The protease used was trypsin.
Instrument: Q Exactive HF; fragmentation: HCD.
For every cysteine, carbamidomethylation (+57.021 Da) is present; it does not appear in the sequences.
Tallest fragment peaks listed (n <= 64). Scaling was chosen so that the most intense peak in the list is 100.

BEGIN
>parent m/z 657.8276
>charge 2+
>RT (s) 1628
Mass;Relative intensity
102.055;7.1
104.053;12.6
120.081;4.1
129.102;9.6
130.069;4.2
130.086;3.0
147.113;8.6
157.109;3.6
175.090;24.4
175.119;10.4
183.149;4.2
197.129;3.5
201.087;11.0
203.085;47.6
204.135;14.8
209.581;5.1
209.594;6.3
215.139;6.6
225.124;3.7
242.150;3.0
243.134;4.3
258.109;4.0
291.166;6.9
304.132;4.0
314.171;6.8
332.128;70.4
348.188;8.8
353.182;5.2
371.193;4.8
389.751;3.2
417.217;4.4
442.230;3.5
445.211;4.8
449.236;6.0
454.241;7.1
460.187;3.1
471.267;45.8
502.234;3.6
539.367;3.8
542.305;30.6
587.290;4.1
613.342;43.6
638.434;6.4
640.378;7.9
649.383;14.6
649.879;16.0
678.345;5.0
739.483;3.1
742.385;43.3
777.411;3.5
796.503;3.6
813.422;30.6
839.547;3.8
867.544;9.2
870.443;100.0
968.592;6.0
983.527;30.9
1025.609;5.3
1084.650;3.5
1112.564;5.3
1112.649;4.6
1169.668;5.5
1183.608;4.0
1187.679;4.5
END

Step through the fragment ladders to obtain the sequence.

The precursor at m/z 657.8276 with charge 2+ has a neutral mass of 1313.641 Da.

y-ion series, C-terminus onward, starting at 19.018 (water plus a proton):
y1 175.119: +156.101 = R
y(n) 471.267: +296.148 = a gap of unknown composition
y(n) 542.305: +71.038 = A
y(n) 613.342: +71.037 = A
y(n) 742.385: +129.043 = E
y(n) 813.422: +71.037 = A
y(n) 870.443: +57.021 = G
y(n) 983.527: +113.084 = L/I
y(n) 1112.564: +129.037 = E
y(n) 1183.608: +71.044 = A
From the end of the y ladder to the whole peptide (MH+): 131.04 = M

Start at 1.007 (a proton) and follow the b series from the N-terminus:
b2 203.085: +202.078 = a mass that would fit A + M, or D + S, or T + T
b3 332.128: +129.043 = E
b4 445.211: +113.083 = L/I
b5 502.234: +57.023 = G

These singly charged ions give only part of the sequence: MAELGAEAA<296.148>R. Leu and Ile weigh the same, so both are written L.

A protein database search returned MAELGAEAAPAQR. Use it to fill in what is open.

PAQ weighs 296.148, for the gap of 296.148.
Total: 1313.640 Da calculated, 1313.641 Da from the precursor.

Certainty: 0.99
Assignments:
- imm E, 102.06
- imm M, 104.05
- y_1-H2O, 157.11
- a_2, 175.09
- y_1, 175.12
- int(AE), 201.09
- b_2, 203.09
- int(EL-CO), 215.14
- int(EL-H2O), 225.12
- int(LGA), 242.15
- int(EL), 243.13
- int(GAE), 258.11
- a_3, 304.13
- int(AEL), 314.17
- b_3, 332.13
- int(AELG), 371.19
- a_4, 417.22
- b_4, 445.21
- y_4-NH3, 454.24
- y_4, 471.27
- b_5, 502.23
- y_5, 542.31
- y_6, 613.34
- y_7, 742.39
- y_8, 813.42
- y_9, 870.44
- y_10, 983.53
- y_11, 1112.56
- y_12, 1183.61
Probably mixed in: RGLVIVTGATGSGK (2+, m/z 658.39): y_1 147.11, y_2 204.14, y_3 291.17, y_4 348.19, y_5 449.24, b_5 539.37, b_6 638.43, y_8 678.35, b_7 739.48, y_9 777.41, b_8 796.50, b_9 867.54, b_10 968.59, b_11 1025.61, b_12 1112.65, b_13 1169.67